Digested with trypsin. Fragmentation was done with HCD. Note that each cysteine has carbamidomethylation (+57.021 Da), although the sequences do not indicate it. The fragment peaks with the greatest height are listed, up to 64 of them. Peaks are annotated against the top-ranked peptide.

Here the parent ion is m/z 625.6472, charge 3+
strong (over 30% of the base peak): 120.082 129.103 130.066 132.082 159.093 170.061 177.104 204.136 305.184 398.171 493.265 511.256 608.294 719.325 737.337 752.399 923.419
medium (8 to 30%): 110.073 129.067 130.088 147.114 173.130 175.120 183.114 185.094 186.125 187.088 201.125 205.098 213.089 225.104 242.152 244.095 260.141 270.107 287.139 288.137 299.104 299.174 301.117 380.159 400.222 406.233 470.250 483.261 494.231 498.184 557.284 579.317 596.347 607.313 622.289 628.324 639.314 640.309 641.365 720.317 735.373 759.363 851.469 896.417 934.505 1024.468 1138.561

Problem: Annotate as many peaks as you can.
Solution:
mz,ion
147.114,y(1)+
204.136,y(2)+
305.184,y(3)+
406.233,y(4)+
493.265,y(5)+
608.294,y(6)+
737.337,y(7)+
923.419,y(8)+
1024.468,y(9)+
511.256,b(5)+
752.399,b(7)+
851.469,b(8)+
129.103,y(1)-H2O+
130.088,y(1)-NH3+
186.125,y(2)-H2O+
719.325,y(7)-H2O+
720.317,y(7)-NH3+
494.231,b(5)-NH3+
607.313,b(6)-NH3+
735.373,b(7)-NH3+
934.505,b(9)-H2O+
483.261,a(5)+
173.130,internal-VT-CO
183.114,internal-VT-H2O
185.094,internal-PD-CO
201.125,internal-VT
213.089,internal-PD
242.152,internal-QL
260.141,internal-TW-CO
288.137,internal-TW
299.174,internal-GQL
301.117,internal-DGQ
398.171,internal-PDGQ
639.314,internal-PDGQLQ
159.093,immonium W

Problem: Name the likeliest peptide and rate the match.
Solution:
#1 LPDGQLQVTWEDSTTGK (99%)